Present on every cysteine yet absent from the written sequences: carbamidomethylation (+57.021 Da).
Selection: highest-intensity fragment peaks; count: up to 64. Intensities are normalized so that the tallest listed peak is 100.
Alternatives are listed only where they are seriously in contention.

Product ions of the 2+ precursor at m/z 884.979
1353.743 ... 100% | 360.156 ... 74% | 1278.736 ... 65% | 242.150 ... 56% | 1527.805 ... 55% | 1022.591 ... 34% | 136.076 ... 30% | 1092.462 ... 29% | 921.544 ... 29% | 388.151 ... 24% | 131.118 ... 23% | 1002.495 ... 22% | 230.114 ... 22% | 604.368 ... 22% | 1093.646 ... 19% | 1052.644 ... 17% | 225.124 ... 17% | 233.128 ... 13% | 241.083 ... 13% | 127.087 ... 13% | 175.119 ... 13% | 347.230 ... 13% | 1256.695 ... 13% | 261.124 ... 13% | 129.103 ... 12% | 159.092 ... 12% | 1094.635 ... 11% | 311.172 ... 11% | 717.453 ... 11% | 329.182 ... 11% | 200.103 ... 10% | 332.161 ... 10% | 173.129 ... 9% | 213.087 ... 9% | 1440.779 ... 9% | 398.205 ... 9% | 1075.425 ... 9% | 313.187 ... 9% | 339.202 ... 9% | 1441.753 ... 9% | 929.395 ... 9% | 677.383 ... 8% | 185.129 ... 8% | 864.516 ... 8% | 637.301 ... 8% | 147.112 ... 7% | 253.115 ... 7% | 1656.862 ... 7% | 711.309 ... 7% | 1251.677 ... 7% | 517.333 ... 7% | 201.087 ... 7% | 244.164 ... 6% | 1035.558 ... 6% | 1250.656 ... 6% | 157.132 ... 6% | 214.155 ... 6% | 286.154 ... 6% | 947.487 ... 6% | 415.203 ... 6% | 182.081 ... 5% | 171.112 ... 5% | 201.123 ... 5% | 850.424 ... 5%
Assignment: LQSSPYATGFISGISLK (99%)
PTMs: none
Molecular formula: C81H129N19O25
Calculated mass: 1767.9407 Da
Bond coverage: 12 of 16
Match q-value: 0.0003
Observed mass: 1767.943 Da
Stretches of unproven order: L1-Q2, Y6-A7, G13-I14, S15-L16
Fragment matches: 1353.74 y13 | 242.15 b2 | 1527.81 y15 | 1022.59 y10 | 136.08 immonium Y | 921.54 y9 | 230.11 internal-ATG | 604.37 y6 | 225.12 b2-NH3 | 233.13 internal-PY-CO | 347.23 y3 | 1256.70 y12 | 261.12 internal-PY | 129.10 y1-H2O | 311.17 b3-H2O | 717.45 y7 | 329.18 b3 | 332.16 internal-PYA | 173.13 internal-IS-CO | 1440.78 y14 | 398.21 b4-H2O | 677.38 y13^2+ | 864.52 y8 | 637.30 internal-PYATGF | 147.11 y1 | 517.33 y5 | 214.16 a2 | 171.11 internal-GI | 201.12 internal-IS

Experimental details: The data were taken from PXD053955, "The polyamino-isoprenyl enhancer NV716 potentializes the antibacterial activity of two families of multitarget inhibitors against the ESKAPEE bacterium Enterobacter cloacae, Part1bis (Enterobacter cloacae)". Sample species: Enterobacter cloacae. Experimental condition: strain: ATCC 23355; material: cell lysate; extract: streptavidin enrichment of click-labelled proteins. The enzyme used for digestion was trypsin. Mass spectrometer used: Q Exactive Plus. Fragment m/z values are singly charged equivalents where a charge could be assigned, and as recorded otherwise.